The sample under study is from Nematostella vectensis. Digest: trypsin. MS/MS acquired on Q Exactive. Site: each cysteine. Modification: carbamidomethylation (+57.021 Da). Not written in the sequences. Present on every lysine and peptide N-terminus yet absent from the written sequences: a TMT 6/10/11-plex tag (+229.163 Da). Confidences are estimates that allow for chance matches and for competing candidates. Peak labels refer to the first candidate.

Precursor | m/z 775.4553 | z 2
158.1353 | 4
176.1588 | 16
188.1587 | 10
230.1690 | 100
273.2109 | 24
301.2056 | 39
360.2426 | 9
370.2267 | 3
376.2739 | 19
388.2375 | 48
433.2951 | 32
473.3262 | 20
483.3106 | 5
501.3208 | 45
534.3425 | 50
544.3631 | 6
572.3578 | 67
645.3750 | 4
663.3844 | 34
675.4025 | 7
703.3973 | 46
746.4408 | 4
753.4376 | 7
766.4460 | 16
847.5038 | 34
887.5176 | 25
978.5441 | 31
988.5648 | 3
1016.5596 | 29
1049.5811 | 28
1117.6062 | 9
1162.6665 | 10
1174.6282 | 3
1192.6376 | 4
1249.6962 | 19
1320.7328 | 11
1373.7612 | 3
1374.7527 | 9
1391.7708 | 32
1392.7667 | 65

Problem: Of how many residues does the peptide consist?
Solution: Residue count: 11.

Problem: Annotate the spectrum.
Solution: 376.2739 y1, 433.2951 y2, 534.3425 y3, 663.3844 y4, 847.5038 y6, 978.5441 y7, 1049.5811 y8, 1162.6665 y9, 1249.6962 y10, 301.2056 b1, 388.2375 b2, 501.3208 b3, 572.3578 b4, 703.3973 b5, 887.5176 b7, 1016.5596 b8, 1117.6062 b9, 1174.6282 b10, 645.3750 y4-H2O, 370.2267 b2-H2O, 483.3106 b3-H2O, 273.2109 a1, 360.2426 a2, 473.3262 a3, 544.3631 a4, 675.4025 a5, 988.5648 a8, 766.4460 p-H2O++, 230.1690 tag ion

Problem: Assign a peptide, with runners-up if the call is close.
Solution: ASLAMALETGK, probability 0.99